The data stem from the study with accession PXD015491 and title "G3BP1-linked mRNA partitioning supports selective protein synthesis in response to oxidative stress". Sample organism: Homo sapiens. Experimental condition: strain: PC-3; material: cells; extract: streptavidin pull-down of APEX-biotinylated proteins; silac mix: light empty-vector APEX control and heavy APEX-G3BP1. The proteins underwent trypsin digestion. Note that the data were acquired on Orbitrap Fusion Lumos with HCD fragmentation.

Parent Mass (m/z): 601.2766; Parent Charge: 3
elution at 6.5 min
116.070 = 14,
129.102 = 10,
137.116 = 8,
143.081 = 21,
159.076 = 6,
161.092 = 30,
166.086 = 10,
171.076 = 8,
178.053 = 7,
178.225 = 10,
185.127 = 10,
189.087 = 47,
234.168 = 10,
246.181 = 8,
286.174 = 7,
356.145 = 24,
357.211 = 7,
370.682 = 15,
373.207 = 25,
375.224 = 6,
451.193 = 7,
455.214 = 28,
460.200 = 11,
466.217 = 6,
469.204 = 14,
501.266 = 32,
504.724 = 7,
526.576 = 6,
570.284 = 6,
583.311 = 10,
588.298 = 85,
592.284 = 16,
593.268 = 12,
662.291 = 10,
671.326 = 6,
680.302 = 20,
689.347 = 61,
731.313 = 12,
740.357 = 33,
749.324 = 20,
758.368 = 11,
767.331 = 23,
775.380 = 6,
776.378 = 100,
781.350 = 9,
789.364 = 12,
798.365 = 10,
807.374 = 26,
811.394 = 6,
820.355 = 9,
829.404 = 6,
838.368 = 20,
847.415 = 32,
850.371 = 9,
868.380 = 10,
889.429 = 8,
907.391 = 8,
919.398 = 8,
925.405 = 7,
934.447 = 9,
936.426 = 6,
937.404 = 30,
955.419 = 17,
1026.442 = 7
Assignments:
- y_7, 776.378
- y_5, 588.298
- y_6, 689.347
- b_2, 189.087
- y_4, 501.266
- y_8, 847.415
- b_9-H2O, 937.404
- a_2, 161.092
- y_15++, 807.374
- y_3, 373.207
- internal-PK(+8.01)EDDS, 680.302
- b_9, 955.419
- b_9-H2O++, 469.204
- internal-PK(+8.01)EDD, 593.268
- y_7-H2O, 758.368
- b_8, 868.380
- internal-PK(+8.01), 234.168
- y_1, 185.127
- y_15-H2O++, 798.365
- b_8-H2O, 850.371
- b_7, 781.350
- y_9, 934.447
- b_2-H2O, 171.076
- b_10-H2O++, 504.724
- y_2, 286.174
- b_10, 1026.442
- internal-SA, 159.076
- y_5-H2O, 570.284
- y_8-H2O, 829.404
Peptide call: STPK(+8.01)EDDSSASTSQSTR(+10.01) (99%)
Formula: C56[13C]12H114N16[15N]6O34; Precursor mass error: -0.7 ppm; Bonds covered: 11 of 16; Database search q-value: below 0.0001; Species: Homo sapiens; Measured neutral mass: 1800.808 Da; Order taken from the database: S1-T2, P3-D7